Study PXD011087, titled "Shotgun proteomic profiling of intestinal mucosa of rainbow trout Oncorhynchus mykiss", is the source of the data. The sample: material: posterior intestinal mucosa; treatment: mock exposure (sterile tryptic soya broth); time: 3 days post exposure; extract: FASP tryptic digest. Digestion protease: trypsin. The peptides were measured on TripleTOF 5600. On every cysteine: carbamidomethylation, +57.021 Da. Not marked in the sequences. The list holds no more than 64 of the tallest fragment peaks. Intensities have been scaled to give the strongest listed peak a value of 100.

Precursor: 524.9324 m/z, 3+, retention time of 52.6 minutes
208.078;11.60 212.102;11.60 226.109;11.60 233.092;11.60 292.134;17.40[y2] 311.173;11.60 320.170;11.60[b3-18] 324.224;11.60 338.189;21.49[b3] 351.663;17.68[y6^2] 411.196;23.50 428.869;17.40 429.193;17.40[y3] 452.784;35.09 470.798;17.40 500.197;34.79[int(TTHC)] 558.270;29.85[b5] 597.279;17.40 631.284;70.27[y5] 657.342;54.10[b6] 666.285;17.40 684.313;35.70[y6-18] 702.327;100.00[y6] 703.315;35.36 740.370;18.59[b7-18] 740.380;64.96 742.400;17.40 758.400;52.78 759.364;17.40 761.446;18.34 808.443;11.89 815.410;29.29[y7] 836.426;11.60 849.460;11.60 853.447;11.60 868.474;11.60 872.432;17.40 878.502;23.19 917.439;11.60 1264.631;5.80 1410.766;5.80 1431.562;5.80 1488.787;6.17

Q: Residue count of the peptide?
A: Residues: 14.

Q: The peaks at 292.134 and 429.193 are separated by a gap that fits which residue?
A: The gap is 137.059, which matches histidine (H), residue mass 137.059.

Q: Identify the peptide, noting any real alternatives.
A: SHLYGVTIATTHCL (0.99)

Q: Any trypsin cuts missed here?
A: No, none.

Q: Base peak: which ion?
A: m/z: 702.327 | Ion: y6 | Description: the last 6 residues (ATTHCL), charge 1+

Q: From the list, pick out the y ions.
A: y2, y3, y5, y6 and y7.